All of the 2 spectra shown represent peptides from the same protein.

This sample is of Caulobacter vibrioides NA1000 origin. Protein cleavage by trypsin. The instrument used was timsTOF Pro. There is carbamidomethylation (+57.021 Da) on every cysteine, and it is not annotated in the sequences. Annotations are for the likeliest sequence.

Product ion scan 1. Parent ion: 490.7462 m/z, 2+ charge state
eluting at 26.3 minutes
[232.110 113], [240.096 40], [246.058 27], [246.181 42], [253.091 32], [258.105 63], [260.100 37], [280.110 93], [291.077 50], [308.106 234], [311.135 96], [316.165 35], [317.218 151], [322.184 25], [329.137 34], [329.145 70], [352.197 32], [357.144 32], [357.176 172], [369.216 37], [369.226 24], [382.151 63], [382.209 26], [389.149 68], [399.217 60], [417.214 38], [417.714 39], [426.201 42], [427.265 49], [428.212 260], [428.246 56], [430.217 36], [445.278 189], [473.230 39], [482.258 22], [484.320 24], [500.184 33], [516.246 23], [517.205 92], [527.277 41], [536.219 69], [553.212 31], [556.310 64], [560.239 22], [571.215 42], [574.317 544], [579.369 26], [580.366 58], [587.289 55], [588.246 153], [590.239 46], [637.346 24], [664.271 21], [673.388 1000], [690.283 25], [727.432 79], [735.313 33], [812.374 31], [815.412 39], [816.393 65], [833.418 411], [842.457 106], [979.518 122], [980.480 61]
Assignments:
y2: 246.181
y3: 317.218
y4: 445.278
y5: 574.317
y6: 673.388
y7: 833.418
y7++: 417.214
b2: 308.106
b4: 536.219
b5: 664.271
b6: 735.313
y4-H2O: 427.265
y4-NH3: 428.246
y5-H2O: 556.310
y7-H2O: 815.412
y7-NH3: 816.393
a2: 280.110
precursor: 980.480
internal EQA-H2O: 311.135
internal EQA: 329.145
internal VEQ: 357.176
internal CVE: 389.149
internal VEQA: 428.212
internal CVEQ: 517.205
y7++ iso1: 417.714
Best match: FCVEQAVK (confident)

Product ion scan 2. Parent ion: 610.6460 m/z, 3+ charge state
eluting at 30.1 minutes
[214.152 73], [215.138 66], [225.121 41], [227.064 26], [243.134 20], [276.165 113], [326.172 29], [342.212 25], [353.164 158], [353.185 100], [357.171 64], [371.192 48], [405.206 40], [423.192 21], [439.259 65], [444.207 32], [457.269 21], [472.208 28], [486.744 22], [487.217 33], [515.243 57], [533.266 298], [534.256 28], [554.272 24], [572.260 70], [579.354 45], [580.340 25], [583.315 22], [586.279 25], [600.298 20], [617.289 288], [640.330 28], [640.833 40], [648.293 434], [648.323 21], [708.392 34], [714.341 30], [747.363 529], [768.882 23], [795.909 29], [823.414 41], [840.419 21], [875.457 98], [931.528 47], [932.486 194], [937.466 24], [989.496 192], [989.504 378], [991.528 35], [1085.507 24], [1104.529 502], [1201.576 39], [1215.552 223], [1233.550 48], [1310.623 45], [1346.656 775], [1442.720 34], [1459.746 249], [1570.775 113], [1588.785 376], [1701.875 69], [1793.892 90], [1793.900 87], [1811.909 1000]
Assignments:
y2: 276.165
y3: 405.206
y4: 533.266
y5: 648.293
y6: 747.363
y7: 875.457
y8: 932.486
y9: 989.504
y10: 1104.529
y11++: 617.289
y12: 1346.656
y13: 1459.746
y14: 1588.785
y15: 1701.875
b3: 371.192
y9-NH3++: 486.744
y11-H2O: 1215.552
y13-NH3: 1442.720
y14-H2O: 1570.775
b2-NH3: 225.121
b3-H2O: 353.185
b5-H2O: 579.354
b5-NH3: 580.340
b6-H2O: 708.392
b7-H2O: 823.414
b9-H2O: 937.466
b11-NH3++: 583.315
b12-H2O++: 640.330
b12-NH3++: 640.833
b14-H2O++: 768.882
a2: 214.152
internal IE-CO: 215.138
internal IE: 243.134
internal GGKV: 342.212
internal VDQE: 472.208
Best match: QIEILEDGGKVDQETR (confident)

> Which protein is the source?
Aspartyl/glutamyl-tRNA(Asn/Gln) amidotransferase subunit B (gatB, Q9A5L1).

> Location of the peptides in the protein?
FCVEQAVK (66-73), QIEILEDGGKVDQETR (256-271).

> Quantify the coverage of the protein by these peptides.
Coverage by residue: 24 of 498 (5%).